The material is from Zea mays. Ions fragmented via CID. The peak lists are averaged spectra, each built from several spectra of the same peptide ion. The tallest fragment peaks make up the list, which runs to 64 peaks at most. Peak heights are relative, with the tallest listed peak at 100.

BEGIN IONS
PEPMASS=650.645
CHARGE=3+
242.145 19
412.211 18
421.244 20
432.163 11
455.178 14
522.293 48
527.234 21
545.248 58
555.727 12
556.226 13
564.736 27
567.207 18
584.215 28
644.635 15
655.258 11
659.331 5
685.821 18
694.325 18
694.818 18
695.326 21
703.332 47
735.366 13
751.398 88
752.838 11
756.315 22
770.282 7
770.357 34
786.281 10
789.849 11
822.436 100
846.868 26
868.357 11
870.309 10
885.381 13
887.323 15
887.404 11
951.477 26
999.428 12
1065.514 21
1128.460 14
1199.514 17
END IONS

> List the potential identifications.
  LQTSDPQDNEATQTFVR (99%)

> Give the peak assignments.
822.436  y7
751.398  y6
545.248  b5
522.293  y4
703.332  y12(2+)
770.357  b7
584.215  PQDNE internal
951.477  y8
695.326  y12-NH3(2+)+i
1065.514  y9
527.234  b5-H2O
421.244  y3
242.145  b2
412.211  b4-H2O
694.325  y12-H2O(2+)
694.818  y12-NH3(2+)
1199.514  b11
644.635  parent-H2O(3+)
1128.460  b10
455.178  PQDN internal
885.381  b8
999.428  b9
655.258  PQDNEA internal
432.163  QTSD internal
868.357  b8-NH3

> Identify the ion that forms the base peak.
m/z 822.436: y7, the last 7 residues (ATQTFVR), charge 1+.

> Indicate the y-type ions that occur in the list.
y3, y4, y6, y7, y8, y9 and y12.

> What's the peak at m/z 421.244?
Peak m/z 421.244 -> y3: the last 3 residues (FVR), charge 1+.